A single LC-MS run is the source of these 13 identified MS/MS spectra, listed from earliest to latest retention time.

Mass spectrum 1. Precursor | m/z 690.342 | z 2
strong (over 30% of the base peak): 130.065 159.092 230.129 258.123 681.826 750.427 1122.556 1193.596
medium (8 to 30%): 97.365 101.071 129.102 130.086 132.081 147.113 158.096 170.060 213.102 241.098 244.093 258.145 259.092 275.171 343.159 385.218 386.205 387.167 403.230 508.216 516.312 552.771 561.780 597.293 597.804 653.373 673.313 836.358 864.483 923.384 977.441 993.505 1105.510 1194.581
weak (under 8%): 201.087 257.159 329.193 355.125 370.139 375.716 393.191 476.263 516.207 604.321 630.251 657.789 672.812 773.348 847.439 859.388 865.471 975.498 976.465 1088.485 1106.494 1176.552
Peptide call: WAEENPHLQQK (confidence 99%)
Formula: C61H90N18O19 | Measured neutral mass: 1378.669 Da | Stretches of unproven order: none
Interpreted peaks:
mz,ion
101.071,Q immonium
129.102,y1-H2O+
130.086,y1-NH3+
147.113,y1+
159.092,W immonium
201.087,internal-AE
230.129,a2+
244.093,internal-EN
257.159,y2-H2O+
258.123,b2+
258.145,y2-NH3+
259.092,internal-EE
275.171,y2+
375.716,y6++
385.218,y3-H2O+
386.205,y3-NH3+
387.167,b3+
403.230,y3+
476.263,internal-PHLQ
516.207,b4+
516.312,y4+
552.771,y9-H2O++
561.780,y9++
597.293,y10++
604.321,internal-PHLQQ
630.251,b5+
653.373,y5+
681.826,p-NH3++
750.427,y6+
847.439,y7-NH3+
975.498,y8-H2O+
977.441,b8+
993.505,y8+
1088.485,b9-NH3+
1105.510,b9+
1122.556,y9+
1176.552,y10-NH3+
1193.596,y10+

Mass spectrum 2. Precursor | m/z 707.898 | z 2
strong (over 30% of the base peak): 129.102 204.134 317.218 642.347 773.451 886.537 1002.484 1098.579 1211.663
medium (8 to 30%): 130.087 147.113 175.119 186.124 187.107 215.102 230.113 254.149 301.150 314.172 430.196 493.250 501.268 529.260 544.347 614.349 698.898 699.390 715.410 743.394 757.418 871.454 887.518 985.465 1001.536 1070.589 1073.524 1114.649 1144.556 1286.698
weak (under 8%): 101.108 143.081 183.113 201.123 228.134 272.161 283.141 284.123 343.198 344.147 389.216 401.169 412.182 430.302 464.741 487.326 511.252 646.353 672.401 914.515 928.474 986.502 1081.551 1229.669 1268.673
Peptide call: KGDEVITQGGLIGK (confidence 99%)
Formula: C61H107N17O21 | Measured neutral mass: 1413.781 Da | Stretches of unproven order: none
Interpreted peaks:
mz,ion
101.108,a1+
129.102,y1-H2O+
130.087,y1-NH3+
147.113,y1+
186.124,b2+
187.107,y2-NH3+
204.134,y2+
228.134,internal-GGL
230.113,internal-TQ
283.141,b3-H2O+
284.123,b3-NH3+
301.150,b3+
317.218,y3+
343.198,internal-ITQ
344.147,internal-DEV
401.169,internal-GDEV
412.182,b4-H2O+
430.196,b4+
430.302,y4+
464.741,b9++
487.326,y5+
493.250,b10++
501.268,a5+
511.252,b5-H2O+
529.260,b5+
544.347,y6+
614.349,a6+
642.347,b6+
672.401,y7+
698.898,p-H2O++
699.390,p-NH3++
743.394,b7+
773.451,y8+
871.454,b8+
886.537,y9+
928.474,b9+
1070.589,a11+
1081.551,b11-NH3+
1098.579,b11+
1114.649,y11+
1211.663,b12+
1229.669,y12+
1268.673,b13+
1286.698,y13+

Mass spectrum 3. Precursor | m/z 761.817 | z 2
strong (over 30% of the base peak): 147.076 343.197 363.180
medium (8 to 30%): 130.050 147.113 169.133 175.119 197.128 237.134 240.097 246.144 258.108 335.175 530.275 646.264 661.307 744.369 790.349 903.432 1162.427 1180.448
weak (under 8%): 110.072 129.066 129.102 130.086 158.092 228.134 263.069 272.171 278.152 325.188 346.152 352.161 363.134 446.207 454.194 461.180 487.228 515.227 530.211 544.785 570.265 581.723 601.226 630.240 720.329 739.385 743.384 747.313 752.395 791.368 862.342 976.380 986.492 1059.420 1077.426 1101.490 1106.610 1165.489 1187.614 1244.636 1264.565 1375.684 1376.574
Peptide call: VHDYMTDNTCPVQ (confidence 90%)
Measured neutral mass: 1521.619 Da
Interpreted peaks:
mz,ion
110.072,H immonium
129.066,y1-H2O+
130.050,y1-NH3+
147.076,y1+
169.133,internal-PV-CO
197.128,internal-PV
228.134,y2-H2O+
237.134,b2+
246.144,y2+
325.188,y3-H2O+
343.197,y3+
352.161,b3+
446.207,y4+
487.228,a4+
515.227,b4+
530.211,b9-H2O++
581.723,b10-H2O++
630.240,b11-H2O++
646.264,b5+
747.313,b6+
862.342,b7+
976.380,b8+
1059.420,b9-H2O+
1077.426,b9+
1162.427,b10-H2O+
1180.448,b10+
1376.574,b12+

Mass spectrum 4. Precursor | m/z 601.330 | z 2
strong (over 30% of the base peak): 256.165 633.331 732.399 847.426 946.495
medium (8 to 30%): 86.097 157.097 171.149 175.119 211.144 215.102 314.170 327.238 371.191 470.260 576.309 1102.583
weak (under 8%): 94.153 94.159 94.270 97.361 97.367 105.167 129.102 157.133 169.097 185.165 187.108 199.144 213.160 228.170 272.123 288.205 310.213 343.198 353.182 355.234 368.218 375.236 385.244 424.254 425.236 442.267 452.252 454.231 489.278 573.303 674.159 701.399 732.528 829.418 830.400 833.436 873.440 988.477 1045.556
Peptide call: VGVVDVGSNSIR (confidence 99%)
Formula: C50H88N16O18 | Measured neutral mass: 1200.645 Da | Stretches of unproven order: none
Interpreted peaks:
mz,ion
86.097,L/I immonium
129.102,a2+
157.097,b2+
171.149,internal-VV-CO
175.119,y1+
187.108,internal-VD-CO
199.144,internal-VV
215.102,internal-VD
228.170,a3+
256.165,b3+
272.123,internal-DVG
288.205,y2+
314.170,internal-VVD
327.238,a4+
355.234,b4+
371.191,internal-GVVD
375.236,y3+
442.267,a5+
452.252,b5-H2O+
470.260,b5+
489.278,y4+
576.309,y5+
633.331,y6+
732.399,y7+
829.418,y8-H2O+
830.400,y8-NH3+
847.426,y8+
946.495,y9+
1045.556,y10+
1102.583,y11+

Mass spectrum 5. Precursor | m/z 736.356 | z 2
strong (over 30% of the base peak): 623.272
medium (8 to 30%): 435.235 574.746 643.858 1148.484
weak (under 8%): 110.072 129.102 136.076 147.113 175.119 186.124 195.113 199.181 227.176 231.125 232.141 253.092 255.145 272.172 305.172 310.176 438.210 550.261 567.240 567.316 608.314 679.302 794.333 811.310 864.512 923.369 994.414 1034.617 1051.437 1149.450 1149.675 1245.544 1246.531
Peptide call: LLPPGAEDEDYPR (confidence 99%)
Formula: C65H98N16O23 | Measured neutral mass: 1470.697 Da | Stretches of unproven order: none
Interpreted peaks:
mz,ion
136.076,Y immonium
175.119,y1+
195.113,internal-PP
199.181,a2+
227.176,b2+
255.145,y2-NH3+
272.172,y2+
435.235,y3+
550.261,y4+
567.240,internal-PPGAED
574.746,y10++
623.272,y11++
679.302,y5+
794.333,y6+
923.369,y7+
994.414,y8+
1051.437,y9+
1148.484,y10+
1245.544,y11+

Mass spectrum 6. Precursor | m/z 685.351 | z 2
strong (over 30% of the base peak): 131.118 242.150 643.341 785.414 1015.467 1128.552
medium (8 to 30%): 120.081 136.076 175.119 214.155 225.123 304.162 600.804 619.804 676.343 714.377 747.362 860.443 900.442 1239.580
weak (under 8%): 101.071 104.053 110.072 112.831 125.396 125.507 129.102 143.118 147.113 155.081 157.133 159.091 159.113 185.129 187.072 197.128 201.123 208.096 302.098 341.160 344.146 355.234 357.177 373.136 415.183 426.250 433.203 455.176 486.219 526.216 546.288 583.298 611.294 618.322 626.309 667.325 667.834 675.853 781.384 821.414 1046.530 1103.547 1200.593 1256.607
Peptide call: LQLDDAAPLEER (confidence 99%)
Formula: C58H96N16O22 | Measured neutral mass: 1368.687 Da | Stretches of unproven order: none
Interpreted peaks:
mz,ion
101.071,Q immonium
175.119,y1+
187.072,internal-DA
214.155,a2+
225.123,b2-NH3+
242.150,b2+
302.098,internal-DDA
304.162,y2+
344.146,internal-LDD
355.234,b3+
357.177,internal-QLD
373.136,internal-DDAA
415.183,internal-LDDA
433.203,y3+
546.288,y4+
619.804,y11-H2O++
626.309,y5-NH3+
643.341,y5+
676.343,p-H2O++
714.377,y6+
785.414,y7+
900.442,y8+
1015.467,y9+
1128.552,y10+
1239.580,y11-NH3+
1256.607,y11+

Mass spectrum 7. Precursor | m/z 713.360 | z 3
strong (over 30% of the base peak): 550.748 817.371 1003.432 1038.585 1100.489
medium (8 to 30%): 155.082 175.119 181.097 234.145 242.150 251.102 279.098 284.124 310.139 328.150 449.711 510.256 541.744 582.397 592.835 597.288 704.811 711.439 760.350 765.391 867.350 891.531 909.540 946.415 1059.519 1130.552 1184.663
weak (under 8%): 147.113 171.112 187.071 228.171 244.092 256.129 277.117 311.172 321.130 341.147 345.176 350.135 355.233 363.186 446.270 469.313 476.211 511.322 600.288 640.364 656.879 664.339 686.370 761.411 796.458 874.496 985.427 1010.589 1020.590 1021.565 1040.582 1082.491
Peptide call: VKLQIEPTEPGEGYSFESK (confidence 99%)
Formula: C96H148N22O33 | Measured neutral mass: 2137.058 Da | Stretches of unproven order: V1-K2, L3-Q4, P7-T8
Interpreted peaks:
mz,ion
147.113,y1+
155.082,internal-PG
187.071,internal-GE
228.171,b2+
234.145,y2+
242.150,internal-LQ
244.092,internal-GEG
251.102,internal-YS
277.117,internal-FE
284.124,internal-EPG
310.139,internal-EPT-H2O
328.150,internal-EPT
341.147,internal-PGEG
345.176,y3-H2O+
350.135,internal-EGY
355.233,internal-LQI
363.186,y3+
446.270,b8-H2O++
469.313,b4+
510.256,y4+
541.744,y10-H2O++
550.748,y10++
582.397,b5+
597.288,y5+
711.439,b6+
760.350,y6+
817.371,y7+
891.531,b8-H2O+
909.540,b8+
946.415,y8+
985.427,y9-H2O+
1003.432,y9+
1010.589,a9+
1021.565,b9-NH3+
1038.585,b9+
1100.489,y10+

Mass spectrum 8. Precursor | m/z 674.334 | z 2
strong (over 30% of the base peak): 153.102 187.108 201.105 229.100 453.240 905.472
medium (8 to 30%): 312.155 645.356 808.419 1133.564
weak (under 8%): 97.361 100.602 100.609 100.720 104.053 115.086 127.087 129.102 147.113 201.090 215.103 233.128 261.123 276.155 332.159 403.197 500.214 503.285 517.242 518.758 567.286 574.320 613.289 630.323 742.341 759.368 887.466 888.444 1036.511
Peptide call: DVPMPYAANLEK (confidence 99%)
Formula: C60H94N14O19S | Measured neutral mass: 1346.653 Da | Stretches of unproven order: D1-V2, N9-L10
Interpreted peaks:
mz,ion
104.053,M immonium
129.102,y1-H2O+
147.113,y1+
187.108,a2+
201.105,internal-PM-CO
215.103,b2+
229.100,internal-PM
233.128,internal-PY-CO
261.123,internal-PY
276.155,y2+
312.155,b3+
332.159,internal-PYA
403.197,internal-PYAA
453.240,y8++
503.285,y4+
517.242,internal-PYAAN
518.758,y9++
567.286,y10++
574.320,y5+
630.323,internal-PYAANL
645.356,y6+
808.419,y7+
887.466,y8-H2O+
888.444,y8-NH3+
905.472,y8+
1036.511,y9+
1133.564,y10+

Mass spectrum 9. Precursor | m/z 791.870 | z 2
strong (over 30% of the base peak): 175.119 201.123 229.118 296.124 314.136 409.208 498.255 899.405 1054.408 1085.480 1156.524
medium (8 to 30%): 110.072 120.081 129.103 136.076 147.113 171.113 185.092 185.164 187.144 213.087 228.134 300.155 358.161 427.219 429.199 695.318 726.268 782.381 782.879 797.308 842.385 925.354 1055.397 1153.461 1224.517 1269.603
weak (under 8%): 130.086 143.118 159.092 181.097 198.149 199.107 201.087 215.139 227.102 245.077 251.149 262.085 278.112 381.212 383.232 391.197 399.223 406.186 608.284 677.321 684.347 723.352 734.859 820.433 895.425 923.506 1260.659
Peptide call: DPTIAWGFSTTGACR (confidence 90%)
Measured neutral mass: 1581.725 Da
Interpreted peaks:
mz,ion
120.081,F immonium
159.092,W immonium
171.113,internal-PT-CO
175.119,y1+
181.097,internal-PT-H2O
185.092,a2+
187.144,internal-TI-CO
199.107,internal-PT
213.087,b2+
215.139,internal-TI
296.124,b3-H2O+
314.136,b3+
383.232,internal-PTIA
399.223,a4+
406.186,y4+
409.208,b4-H2O+
427.219,b4+
498.255,b5+
608.284,y6+
677.321,y13-NH3++
695.318,y7+
723.352,b7-H2O+
842.385,y8+
899.405,y9+
1085.480,y10+
1156.524,y11+
1269.603,y12+

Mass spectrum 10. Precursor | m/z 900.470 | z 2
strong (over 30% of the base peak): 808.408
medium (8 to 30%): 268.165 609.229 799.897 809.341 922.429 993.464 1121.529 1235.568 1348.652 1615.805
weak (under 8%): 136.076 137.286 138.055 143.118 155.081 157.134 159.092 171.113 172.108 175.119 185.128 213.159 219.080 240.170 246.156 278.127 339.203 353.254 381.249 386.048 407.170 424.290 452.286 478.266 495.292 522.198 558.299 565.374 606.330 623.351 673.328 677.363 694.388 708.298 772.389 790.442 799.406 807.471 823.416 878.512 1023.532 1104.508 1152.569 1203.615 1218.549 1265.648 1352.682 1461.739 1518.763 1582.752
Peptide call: ALPGLLNQALTVSDECR (confidence 90%)
Measured neutral mass: 1798.925 Da
Interpreted peaks:
mz,ion
143.118,internal-GL-CO
155.081,internal-PG
157.134,a2+
171.113,internal-GL
175.119,y1+
185.128,b2+
268.165,internal-LPG
278.127,y2+
339.203,b4+
381.249,internal-LPGL
407.170,y3+
424.290,a5+
452.286,b5+
495.292,internal-PGLLN
522.198,y4+
565.374,b6+
609.229,y5+
623.351,internal-PGLLNQ
708.298,y6+
790.442,b8-NH3+
799.406,y15-H2O++
799.897,y15-NH3++
807.471,b8+
808.408,y15++
809.341,y7+
878.512,b9+
922.429,y8+
993.464,y9+
1104.508,y10-NH3+
1121.529,y10+
1218.549,y11-NH3+
1235.568,y11+
1348.652,y12+
1461.739,y13+
1518.763,y14+
1615.805,y15+
Looks chimeric with: AM[+15.9949]DDSIETVFLMADAR/2 at m/z 900.91, with b2+ 219.080, y2+ 246.156, y7+ 823.416, y9+ 1023.532, y10+ 1152.569, y11+ 1265.648, y12+ 1352.682

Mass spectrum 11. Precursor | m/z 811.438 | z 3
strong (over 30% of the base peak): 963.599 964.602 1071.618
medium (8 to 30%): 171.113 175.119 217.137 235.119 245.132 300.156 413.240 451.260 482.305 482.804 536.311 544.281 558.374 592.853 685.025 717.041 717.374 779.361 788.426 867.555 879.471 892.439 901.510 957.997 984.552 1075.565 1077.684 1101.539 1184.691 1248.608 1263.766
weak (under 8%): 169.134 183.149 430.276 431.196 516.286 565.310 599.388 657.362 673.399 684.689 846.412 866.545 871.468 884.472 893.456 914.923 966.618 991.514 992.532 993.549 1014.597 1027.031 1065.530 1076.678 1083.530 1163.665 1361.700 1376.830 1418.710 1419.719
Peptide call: LGLPHFYDSAFIGLLDDKAALR (confidence 99%)
Formula: C114H174N28O31 | Measured neutral mass: 2431.292 Da | Stretches of unproven order: L1-G2, P4-H5, Y7-A10, A19-L21
Interpreted peaks:
mz,ion
171.113,b2+
175.119,y1+
430.276,y4+
451.260,y8++
536.311,y10++
558.374,y5+
592.853,y11++
673.399,y6+
717.041,y19+++
717.374,y19+++ isotope
788.426,y7+
884.472,y16++
901.510,y8+
957.997,y17++
1014.597,y9+
1071.618,y10+
1083.530,b10-H2O+
1101.539,b10+
1184.691,y11+
1248.608,b11+
1361.700,b12+
1418.710,b13+
1419.719,b13+ isotope
Looks chimeric with: IMLGELPPGLPLTLR/2 at m/z 810.48, with b2+ 245.132, b5+ 544.281, y5+ 599.388, b6+ 657.362, y8+ 866.545, y9+ 963.599, y10+ 1076.678

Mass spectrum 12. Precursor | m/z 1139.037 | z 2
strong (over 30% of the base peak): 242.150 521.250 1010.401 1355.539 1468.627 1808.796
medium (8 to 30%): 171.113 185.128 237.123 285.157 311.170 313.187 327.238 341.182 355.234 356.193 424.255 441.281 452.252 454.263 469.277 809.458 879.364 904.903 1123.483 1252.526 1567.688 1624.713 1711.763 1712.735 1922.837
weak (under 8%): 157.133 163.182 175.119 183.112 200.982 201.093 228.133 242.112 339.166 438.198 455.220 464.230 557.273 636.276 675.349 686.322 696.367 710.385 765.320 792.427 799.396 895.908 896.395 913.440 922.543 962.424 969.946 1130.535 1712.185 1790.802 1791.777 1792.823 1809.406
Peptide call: LAGLNPSGVICEIMNEDGSMAR (confidence 90%)
Measured neutral mass: 2276.059 Da
Interpreted peaks:
mz,ion
157.133,a2+
171.113,internal-GL
175.119,y1+
185.128,b2+
228.133,internal-LN
242.112,internal-PSG
242.150,b3+
285.157,internal-GLN
327.238,a4+
341.182,internal-PSGV
355.234,b4+
356.193,internal-AGLN
441.281,a5+
452.252,b5-NH3+
454.263,internal-PSGVI
464.230,y4+
469.277,b5+
521.250,y5+
557.273,internal-PSGVIC
636.276,y6+
710.385,b8+
765.320,y7+
792.427,b9-NH3+
809.458,b9+
879.364,y8+
896.395,y17-NH3++
904.903,y17++
922.543,b10+
1010.401,y9+
1123.483,y10+
1252.526,y11+
1355.539,y12+
1468.627,y13+
1567.688,y14+
1624.713,y15+
1790.802,y17-H2O+
1791.777,y17-NH3+
1808.796,y17+
1922.837,y18+

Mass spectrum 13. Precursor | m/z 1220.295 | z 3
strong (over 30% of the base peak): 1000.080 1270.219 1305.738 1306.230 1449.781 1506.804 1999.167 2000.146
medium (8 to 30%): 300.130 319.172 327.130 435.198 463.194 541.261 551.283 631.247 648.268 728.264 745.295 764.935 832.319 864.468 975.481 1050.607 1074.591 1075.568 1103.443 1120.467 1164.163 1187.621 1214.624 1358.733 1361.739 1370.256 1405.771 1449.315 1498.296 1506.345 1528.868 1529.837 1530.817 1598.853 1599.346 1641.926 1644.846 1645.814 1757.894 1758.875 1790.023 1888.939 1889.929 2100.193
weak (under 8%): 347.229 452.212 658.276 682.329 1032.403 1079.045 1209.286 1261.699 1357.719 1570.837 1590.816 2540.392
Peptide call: GQNYGQNSAEAPDNITPLFIGQLRPLPSWFSLK (confidence 90%)
Formula: C167H252N44O49 | Measured neutral mass: 3657.863 Da | Stretches of unproven order: G1-N3, G5-Q6, N7-S8, P12-D13, N14-I15, P17-F19, G21-R24, P25-L26, P27-F30, S31-K33
Interpreted peaks:
mz,ion
300.130,b3+
327.130,internal-PDN
347.229,y3+
435.198,a4+
463.194,b4+
541.261,internal-PDNIT
631.247,b6-NH3+
648.268,b6+
745.295,b7-NH3+
764.935,y13++
832.319,b8-NH3+
864.468,y7+
1000.080,y17++
1032.403,b10-NH3+
1050.607,y18++
1074.591,y9+
1103.443,b11-NH3+
1120.467,b11+
1164.163,y20++
1214.624,p-NH3+++
1261.699,y22-NH3++
1270.219,y22++
1305.738,y23++
1306.230,y23++ isotope
1361.739,y24-NH3++
1370.256,y24++
1405.771,y25++
1528.868,y13+
1598.853,y29++
1599.346,y29++ isotope
1641.926,y14+
1999.167,y17+
2100.193,y18+
Looks chimeric with: APDPAVMLDGDGILVVDDLVDSGR/2 at m/z 1220.11, with y3+ 319.172, b5+ 452.212, b6+ 551.283, b7+ 682.329, y9+ 975.481, y11+ 1187.621, y17+ 1757.894, y18+ 1888.939

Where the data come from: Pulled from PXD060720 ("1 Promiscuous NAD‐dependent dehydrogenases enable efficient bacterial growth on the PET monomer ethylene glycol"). Sampled organism(s): Paracoccus denitrificans SD1. The study asks which enzymes let Paracoccus denitrificans grow on the PET monomer ethylene glycol. Label-free whole-cell proteomics compared cells grown on ethylene glycol with cells grown on glyoxylate, and also profiled laboratory-evolved strains grown on ethylene glycol. Sample details: material: cells. Enzyme used for proteolysis: trypsin. Instrument = Orbitrap Exploris 480; fragmentation = HCD.